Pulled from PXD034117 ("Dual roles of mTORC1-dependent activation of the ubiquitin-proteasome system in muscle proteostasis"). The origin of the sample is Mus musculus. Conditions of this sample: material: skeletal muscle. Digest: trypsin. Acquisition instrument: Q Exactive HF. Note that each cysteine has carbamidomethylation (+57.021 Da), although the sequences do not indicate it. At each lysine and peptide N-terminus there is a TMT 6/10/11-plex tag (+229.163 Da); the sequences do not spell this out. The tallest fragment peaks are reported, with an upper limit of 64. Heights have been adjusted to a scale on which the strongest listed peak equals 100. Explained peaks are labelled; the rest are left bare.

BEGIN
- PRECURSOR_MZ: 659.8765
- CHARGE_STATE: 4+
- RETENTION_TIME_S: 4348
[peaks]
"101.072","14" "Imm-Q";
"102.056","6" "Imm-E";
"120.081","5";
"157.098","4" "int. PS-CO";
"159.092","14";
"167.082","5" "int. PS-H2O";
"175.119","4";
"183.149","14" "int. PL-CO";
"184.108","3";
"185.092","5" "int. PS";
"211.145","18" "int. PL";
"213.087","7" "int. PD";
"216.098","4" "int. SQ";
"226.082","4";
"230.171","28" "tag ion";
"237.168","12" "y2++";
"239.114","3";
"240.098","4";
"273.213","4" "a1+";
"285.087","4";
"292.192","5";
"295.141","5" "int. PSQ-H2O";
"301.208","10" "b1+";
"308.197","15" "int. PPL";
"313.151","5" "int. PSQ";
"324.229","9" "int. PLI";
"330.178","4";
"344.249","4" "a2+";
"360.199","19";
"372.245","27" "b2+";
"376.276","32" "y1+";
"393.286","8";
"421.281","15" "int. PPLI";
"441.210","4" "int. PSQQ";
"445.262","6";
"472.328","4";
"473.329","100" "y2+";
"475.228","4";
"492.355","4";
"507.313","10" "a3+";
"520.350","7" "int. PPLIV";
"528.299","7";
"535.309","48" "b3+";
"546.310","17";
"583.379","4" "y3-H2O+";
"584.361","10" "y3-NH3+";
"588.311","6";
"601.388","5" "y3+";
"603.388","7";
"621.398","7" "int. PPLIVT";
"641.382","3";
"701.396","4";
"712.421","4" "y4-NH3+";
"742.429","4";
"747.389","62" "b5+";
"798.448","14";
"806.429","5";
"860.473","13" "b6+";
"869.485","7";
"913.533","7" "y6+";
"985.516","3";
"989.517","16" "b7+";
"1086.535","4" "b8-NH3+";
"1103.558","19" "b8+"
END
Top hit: AAYPDLENPPLIVTPSQQPK [99%]
Molecular formula: C115[13C]8H196N26[15N]2O35
Calculated monoisotopic mass: 2635.4627 Da
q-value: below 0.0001
Protein: Arginine--tRNA ligase, cytoplasmic (Rars1, Q9D0I9)
Protein positions: 90-109
Organism: Mus musculus
Likely co-fragmented peptide: GSATLM[Oxidation]WDAPLLDGGAR (3+), giving 175.119 [y1+] | 360.199 [y4+] | 445.262 [b3+] | 475.228 [y5+] | 546.310 [b4+] | 588.311 [y6+] | 701.396 [y7+] | 798.448 [y8+] | 806.429 [b6+] | 869.485 [y9+]